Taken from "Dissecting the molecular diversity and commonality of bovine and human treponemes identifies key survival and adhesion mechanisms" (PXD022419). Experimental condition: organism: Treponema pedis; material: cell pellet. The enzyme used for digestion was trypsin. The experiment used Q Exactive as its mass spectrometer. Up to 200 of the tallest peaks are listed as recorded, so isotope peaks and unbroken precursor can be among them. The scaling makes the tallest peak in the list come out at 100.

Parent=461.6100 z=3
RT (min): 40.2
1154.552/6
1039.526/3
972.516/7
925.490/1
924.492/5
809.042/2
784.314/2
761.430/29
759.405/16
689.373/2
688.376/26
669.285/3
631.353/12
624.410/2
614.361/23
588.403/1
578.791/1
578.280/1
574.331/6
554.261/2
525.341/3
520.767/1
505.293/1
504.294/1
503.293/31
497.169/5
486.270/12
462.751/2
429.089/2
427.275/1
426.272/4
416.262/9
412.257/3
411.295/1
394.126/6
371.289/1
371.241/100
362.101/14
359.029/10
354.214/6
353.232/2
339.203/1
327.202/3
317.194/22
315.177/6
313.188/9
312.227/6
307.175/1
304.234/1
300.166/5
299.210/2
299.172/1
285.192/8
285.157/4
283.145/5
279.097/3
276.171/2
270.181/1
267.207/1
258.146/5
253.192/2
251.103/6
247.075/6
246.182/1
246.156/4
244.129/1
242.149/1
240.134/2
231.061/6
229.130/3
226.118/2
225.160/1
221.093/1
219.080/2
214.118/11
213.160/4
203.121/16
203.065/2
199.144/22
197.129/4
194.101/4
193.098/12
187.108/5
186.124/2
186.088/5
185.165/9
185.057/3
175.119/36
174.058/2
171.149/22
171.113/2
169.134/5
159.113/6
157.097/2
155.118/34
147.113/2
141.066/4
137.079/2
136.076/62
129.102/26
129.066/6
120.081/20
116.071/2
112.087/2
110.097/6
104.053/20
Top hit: VVIVGGVAGGASVAAR 0.99
Elemental formula: C60H107N19O18; Mass error: +2.9 ppm; Share of listed intensity explained: 34%; Bonds covered: 13 of 15; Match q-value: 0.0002
Annotation:
y1 175.12
y5 503.29
y8 688.38
y3 317.19
a2 171.15
b2 199.14
y9 759.41
y7 631.35
y5-NH3 486.27
int VGG 214.12
y4 416.26
int VGGV 313.19
y12 972.52
b3 312.23
y6 574.33
y3-NH3 300.17
int AGG 186.09
int ASV 258.15
int GGVA 285.16
y2 246.16
b6 525.34
y2-NH3 229.13
int IVGG 327.20
imm R-NH3 112.09
int ASV-H2O 240.13
b7 624.41
y8 M+1 689.37
int VAA 242.15
int IVG 270.18
b4 411.30
y7-H2O(2+) 307.18
y5 M+1 504.29
Further peaks fit a co-eluting peptide: VMDDYFKDPVR [z=3] - y3 371.24, y5 614.36, y6 761.43, y7 924.49, y8 1039.53, y9 1154.55